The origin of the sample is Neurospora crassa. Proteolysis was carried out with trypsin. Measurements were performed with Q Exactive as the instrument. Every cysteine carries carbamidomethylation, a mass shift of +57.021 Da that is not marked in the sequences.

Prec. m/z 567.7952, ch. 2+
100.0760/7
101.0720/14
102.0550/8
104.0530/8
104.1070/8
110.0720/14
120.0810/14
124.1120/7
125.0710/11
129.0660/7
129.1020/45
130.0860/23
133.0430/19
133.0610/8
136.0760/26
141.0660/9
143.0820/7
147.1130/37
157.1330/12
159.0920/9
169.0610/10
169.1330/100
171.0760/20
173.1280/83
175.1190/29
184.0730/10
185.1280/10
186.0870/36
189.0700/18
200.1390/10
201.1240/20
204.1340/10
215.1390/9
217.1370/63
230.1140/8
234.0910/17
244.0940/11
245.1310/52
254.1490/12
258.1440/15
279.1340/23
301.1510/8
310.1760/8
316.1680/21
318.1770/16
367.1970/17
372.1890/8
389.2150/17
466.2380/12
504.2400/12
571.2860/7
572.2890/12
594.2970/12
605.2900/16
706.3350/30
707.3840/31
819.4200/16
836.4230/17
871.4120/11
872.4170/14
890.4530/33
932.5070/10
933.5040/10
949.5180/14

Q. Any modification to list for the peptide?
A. Modifications to report: none.

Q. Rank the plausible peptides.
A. LMALTTDANGK (prob. 0.99)

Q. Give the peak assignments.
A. 147.1130 y1; 204.1340 y2; 318.1770 y3; 389.2150 y4; 504.2400 y5; 605.2900 y6; 706.3350 y7; 819.4200 y8; 890.4530 y9; 245.1310 b2; 316.1680 b3; 129.1020 y1-H2O; 130.0860 y1-NH3; 301.1510 y3-NH3; 372.1890 y4-NH3; 217.1370 a2; 104.0530 M immonium